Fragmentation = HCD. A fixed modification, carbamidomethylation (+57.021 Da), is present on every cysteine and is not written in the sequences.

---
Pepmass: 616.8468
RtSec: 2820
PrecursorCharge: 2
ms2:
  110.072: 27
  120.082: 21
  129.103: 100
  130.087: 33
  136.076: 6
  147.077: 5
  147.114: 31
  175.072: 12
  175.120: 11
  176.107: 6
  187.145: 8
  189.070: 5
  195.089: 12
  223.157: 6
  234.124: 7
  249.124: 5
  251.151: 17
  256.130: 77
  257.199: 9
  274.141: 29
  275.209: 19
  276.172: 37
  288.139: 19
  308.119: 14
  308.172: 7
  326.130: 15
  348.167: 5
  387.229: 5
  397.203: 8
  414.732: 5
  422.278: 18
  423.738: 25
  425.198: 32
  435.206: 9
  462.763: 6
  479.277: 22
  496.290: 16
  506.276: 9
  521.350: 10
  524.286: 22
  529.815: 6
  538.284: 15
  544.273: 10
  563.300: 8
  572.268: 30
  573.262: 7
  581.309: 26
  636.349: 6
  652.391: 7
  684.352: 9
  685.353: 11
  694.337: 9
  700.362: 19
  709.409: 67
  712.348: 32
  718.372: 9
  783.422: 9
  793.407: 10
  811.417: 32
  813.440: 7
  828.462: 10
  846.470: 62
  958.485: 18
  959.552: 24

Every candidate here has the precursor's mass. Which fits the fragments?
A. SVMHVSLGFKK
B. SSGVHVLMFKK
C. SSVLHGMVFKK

Candidate C. Ion matches (b and y): 5 for A, 7 for B and 18 for C.

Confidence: near certain, 99%
Fragment ions:
147.114  y_1
275.209  y_2
422.278  y_3
521.350  y_4
652.391  y_5
709.409  y_6
846.470  y_7
423.738  y_7++
959.552  y_8
529.815  y_9++
175.072  b_2
274.141  b_3
387.229  b_4
524.286  b_5
581.309  b_6
712.348  b_7
811.417  b_8
958.485  b_9
129.103  y_1-H2O
130.087  y_1-NH3
257.199  y_2-H2O
256.130  b_3-H2O
506.276  b_5-H2O
563.300  b_6-H2O
694.337  b_7-H2O
793.407  b_8-H2O
397.203  b_8-H2O++
147.077  a_2
496.290  a_5
684.352  a_7
783.422  a_8
189.070  int GM
195.089  int HG
223.157  int LH-CO
251.151  int LH
276.172  int FK
288.139  int GMV
308.172  int LHG
326.130  int HGM
425.198  int HGMV
435.206  int GMVF
110.072  H immonium
120.082  F immonium